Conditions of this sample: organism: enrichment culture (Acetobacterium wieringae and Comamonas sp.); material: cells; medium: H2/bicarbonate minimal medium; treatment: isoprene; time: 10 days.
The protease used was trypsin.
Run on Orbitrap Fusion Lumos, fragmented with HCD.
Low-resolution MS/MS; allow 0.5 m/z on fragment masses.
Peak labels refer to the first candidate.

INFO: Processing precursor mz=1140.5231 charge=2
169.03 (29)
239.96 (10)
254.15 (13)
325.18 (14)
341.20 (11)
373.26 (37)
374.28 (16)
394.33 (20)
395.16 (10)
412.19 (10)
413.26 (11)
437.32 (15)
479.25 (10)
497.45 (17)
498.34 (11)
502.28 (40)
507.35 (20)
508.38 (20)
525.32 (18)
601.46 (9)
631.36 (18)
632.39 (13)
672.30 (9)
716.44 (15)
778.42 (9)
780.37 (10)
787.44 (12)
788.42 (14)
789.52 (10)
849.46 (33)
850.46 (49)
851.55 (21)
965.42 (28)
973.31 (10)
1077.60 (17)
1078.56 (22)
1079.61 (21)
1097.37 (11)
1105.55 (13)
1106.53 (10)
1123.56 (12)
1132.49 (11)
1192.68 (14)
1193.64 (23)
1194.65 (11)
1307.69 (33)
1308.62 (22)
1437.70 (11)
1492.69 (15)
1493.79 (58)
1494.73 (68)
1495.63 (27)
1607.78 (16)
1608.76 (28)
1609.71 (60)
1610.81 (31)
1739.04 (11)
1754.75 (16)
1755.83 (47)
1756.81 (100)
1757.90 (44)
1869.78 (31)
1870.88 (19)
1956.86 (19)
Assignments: 373.26 y3, 502.28 y4, 631.36 y5, 778.42 y6, 849.46 y7, 1077.60 y9, 1192.68 y10, 1307.69 y11, 1493.79 y13, 1608.76 y14, 1755.83 y15, 169.03 b2, 325.18 b4, 412.19 b5, 525.32 b6, 672.30 b7, 787.44 b8, 394.33 b5-H2O, 507.35 b6-H2O, 497.45 a6, 1308.62 y11 isotope, 1494.73 y13 isotope
Plausible peptides:
  APVGSIFDGEN(deam)DLDAFEEPTR (35%)
Neutral mass: 2279.032 Da